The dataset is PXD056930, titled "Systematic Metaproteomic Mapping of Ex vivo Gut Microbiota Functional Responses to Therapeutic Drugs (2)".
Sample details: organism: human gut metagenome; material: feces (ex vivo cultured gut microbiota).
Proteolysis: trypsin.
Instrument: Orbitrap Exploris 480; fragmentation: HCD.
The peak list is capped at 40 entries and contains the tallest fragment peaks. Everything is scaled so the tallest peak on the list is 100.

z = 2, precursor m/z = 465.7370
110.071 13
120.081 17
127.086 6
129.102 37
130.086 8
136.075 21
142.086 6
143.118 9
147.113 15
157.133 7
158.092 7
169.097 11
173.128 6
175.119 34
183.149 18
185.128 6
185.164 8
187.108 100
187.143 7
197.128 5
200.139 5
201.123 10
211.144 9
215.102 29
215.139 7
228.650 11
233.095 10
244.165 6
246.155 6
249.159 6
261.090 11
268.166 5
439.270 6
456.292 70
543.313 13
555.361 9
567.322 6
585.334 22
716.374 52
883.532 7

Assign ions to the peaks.
157.133  int. IA-CO
158.092  y1-NH3
175.119  y1
183.149  int. PI-CO
185.128  int. IA
187.108  a2
211.144  int. PI
215.102  b2
228.650  y4++
233.095  int. ME-CO
246.155  y2
261.090  int. ME
439.270  y4-NH3
456.292  y4
567.322  y5-H2O
585.334  y5
716.374  y6

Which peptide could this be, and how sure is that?
DVMEPIAR - 99%

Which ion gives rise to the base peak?
Identity of m/z 187.108: a2 - the first 2 residues (DV), charge 1+, minus CO.